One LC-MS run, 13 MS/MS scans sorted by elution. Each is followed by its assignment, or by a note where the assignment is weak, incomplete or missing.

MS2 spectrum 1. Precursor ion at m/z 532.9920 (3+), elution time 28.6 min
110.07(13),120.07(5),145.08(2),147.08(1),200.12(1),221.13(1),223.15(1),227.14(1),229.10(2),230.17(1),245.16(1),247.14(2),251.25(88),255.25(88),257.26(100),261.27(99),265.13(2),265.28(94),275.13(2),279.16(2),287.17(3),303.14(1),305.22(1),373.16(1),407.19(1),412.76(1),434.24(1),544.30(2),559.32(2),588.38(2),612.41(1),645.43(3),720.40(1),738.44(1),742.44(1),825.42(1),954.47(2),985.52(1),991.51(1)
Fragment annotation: none made
Assignment: unidentified

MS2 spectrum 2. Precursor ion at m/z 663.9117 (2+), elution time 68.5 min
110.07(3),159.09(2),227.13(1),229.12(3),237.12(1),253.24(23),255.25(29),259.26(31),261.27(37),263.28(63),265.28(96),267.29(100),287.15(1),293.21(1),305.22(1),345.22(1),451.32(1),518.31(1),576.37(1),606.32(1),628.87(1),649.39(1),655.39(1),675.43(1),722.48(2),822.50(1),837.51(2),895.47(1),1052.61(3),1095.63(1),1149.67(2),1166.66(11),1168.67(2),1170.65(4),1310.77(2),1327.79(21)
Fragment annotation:
mz,ion
675.43,b(4)
451.32,y(1)
576.37,b(3)
822.50,y(5)
Assignment: [TMTpro]-SLAVNSK[TMTpro] (65%)

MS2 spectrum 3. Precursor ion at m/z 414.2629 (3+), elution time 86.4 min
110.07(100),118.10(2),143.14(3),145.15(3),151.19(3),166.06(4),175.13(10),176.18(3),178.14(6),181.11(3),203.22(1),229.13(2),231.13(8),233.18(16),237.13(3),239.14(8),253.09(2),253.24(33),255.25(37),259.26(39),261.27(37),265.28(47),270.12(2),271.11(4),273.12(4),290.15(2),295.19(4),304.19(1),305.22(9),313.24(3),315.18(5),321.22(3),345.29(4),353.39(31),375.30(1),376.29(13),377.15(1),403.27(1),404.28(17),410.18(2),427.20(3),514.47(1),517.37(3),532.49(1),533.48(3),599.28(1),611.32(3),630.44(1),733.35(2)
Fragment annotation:
mz,ion
110.07,immonium H
404.28,b(1)
376.29,a(1)
305.22,intact tag
273.12,y(2)-17
611.32,y(5)
427.20,y(3)
517.37,b(2)
290.15,y(2)
410.18,y(3)-17
Assignment: [TMTpro]-VLLALHDR (30%)

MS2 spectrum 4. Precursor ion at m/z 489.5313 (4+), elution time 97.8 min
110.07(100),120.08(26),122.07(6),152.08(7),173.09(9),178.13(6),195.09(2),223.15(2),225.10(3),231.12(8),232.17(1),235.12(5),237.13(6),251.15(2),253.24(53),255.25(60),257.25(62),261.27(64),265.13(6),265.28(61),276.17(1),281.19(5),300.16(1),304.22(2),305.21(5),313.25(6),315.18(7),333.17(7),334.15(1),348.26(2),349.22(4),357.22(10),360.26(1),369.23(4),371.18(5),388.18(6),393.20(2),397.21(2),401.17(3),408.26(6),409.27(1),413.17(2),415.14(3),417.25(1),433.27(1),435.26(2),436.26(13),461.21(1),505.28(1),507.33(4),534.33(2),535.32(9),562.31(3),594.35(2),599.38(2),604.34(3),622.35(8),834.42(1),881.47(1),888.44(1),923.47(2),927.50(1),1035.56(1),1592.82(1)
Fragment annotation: none made
Assignment: not identified

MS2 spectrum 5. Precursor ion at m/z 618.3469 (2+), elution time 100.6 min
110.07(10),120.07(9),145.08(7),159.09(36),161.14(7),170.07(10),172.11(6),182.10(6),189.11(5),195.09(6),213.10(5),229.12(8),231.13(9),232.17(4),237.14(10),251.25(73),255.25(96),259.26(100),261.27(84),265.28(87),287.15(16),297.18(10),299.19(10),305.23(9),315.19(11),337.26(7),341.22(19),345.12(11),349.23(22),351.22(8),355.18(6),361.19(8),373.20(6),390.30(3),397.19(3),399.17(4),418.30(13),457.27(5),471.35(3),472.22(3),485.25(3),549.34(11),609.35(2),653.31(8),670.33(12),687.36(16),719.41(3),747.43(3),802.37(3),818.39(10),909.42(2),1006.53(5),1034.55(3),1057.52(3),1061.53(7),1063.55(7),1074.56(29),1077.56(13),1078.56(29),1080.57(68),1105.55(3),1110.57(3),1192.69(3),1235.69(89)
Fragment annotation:
mz,ion
1235.69,parent
159.09,immonium W
687.36,y(5)
418.30,b(1)
670.33,y(5)-17
549.34,b(2)
818.39,y(6)
390.30,a(1)
747.43,b(4)
Assignment: [TMTpro]-LMPTQWR (25%)

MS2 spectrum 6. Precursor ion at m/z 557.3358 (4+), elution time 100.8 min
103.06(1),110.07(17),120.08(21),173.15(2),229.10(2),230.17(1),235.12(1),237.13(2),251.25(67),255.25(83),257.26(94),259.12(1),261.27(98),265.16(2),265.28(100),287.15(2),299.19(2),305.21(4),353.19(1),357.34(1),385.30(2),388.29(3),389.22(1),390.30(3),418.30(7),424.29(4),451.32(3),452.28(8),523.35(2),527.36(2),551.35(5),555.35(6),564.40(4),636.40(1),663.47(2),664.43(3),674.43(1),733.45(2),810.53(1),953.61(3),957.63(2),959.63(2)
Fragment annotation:
mz,ion
120.08,immonium F
110.07,immonium H
418.30,b(1)
555.35,b(2)
305.21,intact tag
451.32,y(1)
390.30,a(1)
733.45,y(4)
527.36,a(2)
636.40,y(3)
674.43,a(3)
Assignment: [TMTpro]-LHFMIK[TMTpro]DPANK[TMTpro] (70%)

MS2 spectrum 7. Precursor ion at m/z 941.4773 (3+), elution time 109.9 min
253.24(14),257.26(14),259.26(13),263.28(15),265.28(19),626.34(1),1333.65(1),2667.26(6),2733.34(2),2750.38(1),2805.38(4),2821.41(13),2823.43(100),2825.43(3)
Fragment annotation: none made
Assignment: unidentified

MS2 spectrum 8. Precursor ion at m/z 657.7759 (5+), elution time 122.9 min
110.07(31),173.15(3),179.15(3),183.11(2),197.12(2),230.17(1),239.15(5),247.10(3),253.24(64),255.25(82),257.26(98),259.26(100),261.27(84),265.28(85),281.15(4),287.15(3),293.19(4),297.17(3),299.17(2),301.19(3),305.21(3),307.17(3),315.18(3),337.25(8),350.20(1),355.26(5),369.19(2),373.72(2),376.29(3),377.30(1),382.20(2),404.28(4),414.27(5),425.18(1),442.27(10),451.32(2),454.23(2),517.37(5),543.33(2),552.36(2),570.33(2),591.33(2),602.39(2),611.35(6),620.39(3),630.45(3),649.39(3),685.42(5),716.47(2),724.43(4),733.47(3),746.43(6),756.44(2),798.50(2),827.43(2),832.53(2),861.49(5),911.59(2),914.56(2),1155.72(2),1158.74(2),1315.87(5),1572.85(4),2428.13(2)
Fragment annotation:
mz,ion
110.07,immonium H
442.27,b(1)
611.35,y(2)
861.49,y(4)
724.43,y(3)
1572.85,b(8)
570.33,b(2)
827.43,b(4)
451.32,y(1)
454.23,b(5)-17^2+
Assignment: [TMTpro]-HQQEPTK[TMTpro]DPVILNALMHIC[Carbamidomethyl]K[TMTpro] (90%)
PTMs: a TMTpro tag on the N-terminus, a TMTpro tag on K7, carbamidomethylation on C19 and a TMTpro tag on K20 | Theoretical neutral mass: 3283.8355 Da | Precursor error: +2.3 ppm | Bond coverage: 8 of 19 | Order taken from the database: Q3-E4, P5-D8, P9-M16

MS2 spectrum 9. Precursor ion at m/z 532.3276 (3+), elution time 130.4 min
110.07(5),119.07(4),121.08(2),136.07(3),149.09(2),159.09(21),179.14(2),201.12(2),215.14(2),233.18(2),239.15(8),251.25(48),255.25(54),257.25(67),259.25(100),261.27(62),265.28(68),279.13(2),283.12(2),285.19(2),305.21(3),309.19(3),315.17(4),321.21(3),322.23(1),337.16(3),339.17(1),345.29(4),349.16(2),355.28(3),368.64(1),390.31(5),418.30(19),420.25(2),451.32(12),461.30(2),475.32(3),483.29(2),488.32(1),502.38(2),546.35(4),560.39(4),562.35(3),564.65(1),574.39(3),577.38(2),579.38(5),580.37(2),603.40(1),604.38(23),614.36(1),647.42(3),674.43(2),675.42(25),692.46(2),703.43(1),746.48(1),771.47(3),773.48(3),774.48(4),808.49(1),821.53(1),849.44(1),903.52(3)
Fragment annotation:
mz,ion
675.42,b(3)
604.38,b(2)
159.09,immonium W
418.30,b(1)
451.32,y(1)
579.38,y(2)
390.31,a(1)
774.48,b(4)
903.52,b(5)
647.42,a(3)
305.21,intact tag
562.35,y(2)-17
692.46,y(3)
746.48,a(4)
Assignment: [TMTpro]-LWAVELQK[TMTpro] (90%)
PTMs: a TMTpro tag on the N-terminus and a TMTpro tag on K8 | Theoretical neutral mass: 1593.9740 Da | Precursor error: -8.1 ppm | Bond coverage: 7 of 7 | Order taken from the database: none

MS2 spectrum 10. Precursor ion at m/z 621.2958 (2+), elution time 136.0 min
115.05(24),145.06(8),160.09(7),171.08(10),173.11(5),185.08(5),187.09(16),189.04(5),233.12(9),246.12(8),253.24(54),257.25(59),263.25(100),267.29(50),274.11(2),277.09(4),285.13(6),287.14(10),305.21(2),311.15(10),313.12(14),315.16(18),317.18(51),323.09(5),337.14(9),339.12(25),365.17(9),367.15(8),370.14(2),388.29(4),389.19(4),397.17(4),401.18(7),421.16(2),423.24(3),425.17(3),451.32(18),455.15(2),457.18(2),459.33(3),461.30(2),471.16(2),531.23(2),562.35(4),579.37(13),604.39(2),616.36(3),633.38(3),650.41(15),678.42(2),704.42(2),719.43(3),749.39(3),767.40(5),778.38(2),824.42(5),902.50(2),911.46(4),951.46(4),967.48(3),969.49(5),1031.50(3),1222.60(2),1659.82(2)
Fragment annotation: none made
Assignment: none found

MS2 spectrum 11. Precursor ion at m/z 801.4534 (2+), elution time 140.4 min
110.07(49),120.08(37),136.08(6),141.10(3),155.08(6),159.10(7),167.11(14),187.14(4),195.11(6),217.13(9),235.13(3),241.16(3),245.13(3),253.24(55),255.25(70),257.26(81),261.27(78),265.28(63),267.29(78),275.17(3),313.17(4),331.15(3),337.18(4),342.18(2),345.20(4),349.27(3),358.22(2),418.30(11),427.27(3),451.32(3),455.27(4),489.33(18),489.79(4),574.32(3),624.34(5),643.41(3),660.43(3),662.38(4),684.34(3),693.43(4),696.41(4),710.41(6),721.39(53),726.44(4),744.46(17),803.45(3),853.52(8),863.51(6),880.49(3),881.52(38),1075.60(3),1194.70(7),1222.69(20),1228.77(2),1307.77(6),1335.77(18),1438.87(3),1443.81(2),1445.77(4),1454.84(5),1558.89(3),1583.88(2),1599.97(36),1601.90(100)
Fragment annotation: none made
Assignment: unassigned

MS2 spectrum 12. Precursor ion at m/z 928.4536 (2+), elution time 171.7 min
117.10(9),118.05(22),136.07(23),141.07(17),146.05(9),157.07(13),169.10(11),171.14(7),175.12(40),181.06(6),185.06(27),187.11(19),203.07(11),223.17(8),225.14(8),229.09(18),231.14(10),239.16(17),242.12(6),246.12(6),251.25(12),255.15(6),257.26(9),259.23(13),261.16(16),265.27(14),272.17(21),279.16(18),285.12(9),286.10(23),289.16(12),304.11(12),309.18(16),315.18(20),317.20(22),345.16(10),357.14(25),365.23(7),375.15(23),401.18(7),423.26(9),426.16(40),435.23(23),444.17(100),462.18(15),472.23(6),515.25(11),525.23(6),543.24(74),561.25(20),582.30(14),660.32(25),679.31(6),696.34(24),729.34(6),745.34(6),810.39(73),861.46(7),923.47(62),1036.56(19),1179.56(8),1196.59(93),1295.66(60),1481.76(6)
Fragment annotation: none made
Assignment: no reliable match

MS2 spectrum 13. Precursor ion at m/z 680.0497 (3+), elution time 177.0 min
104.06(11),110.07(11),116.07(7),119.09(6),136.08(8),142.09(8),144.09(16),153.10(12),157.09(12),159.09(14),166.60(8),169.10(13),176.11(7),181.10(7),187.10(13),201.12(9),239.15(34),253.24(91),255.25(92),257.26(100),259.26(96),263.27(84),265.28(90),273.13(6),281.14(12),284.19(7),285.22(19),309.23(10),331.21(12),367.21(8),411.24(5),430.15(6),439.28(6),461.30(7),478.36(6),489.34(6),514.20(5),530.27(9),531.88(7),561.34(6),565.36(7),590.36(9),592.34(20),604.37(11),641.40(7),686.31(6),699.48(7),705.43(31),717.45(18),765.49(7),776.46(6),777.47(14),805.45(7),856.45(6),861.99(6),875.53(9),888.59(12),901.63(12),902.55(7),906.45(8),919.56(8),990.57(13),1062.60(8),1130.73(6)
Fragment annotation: none made
Assignment: none found

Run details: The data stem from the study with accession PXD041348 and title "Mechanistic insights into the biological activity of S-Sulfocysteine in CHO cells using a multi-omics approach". The sample was taken from Cricetulus griseus. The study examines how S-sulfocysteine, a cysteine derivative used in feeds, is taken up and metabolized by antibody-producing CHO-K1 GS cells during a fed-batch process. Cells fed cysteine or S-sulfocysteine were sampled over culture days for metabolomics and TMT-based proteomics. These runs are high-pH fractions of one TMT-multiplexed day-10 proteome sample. The sample: run type: fraction series; strain: CHO-K1 GS; material: cells; extract: tryptic peptides, high pH reversed-phase fraction; fraction: fraction 4. The peptides result from digestion with trypsin. The instrument was timsTOF Pro.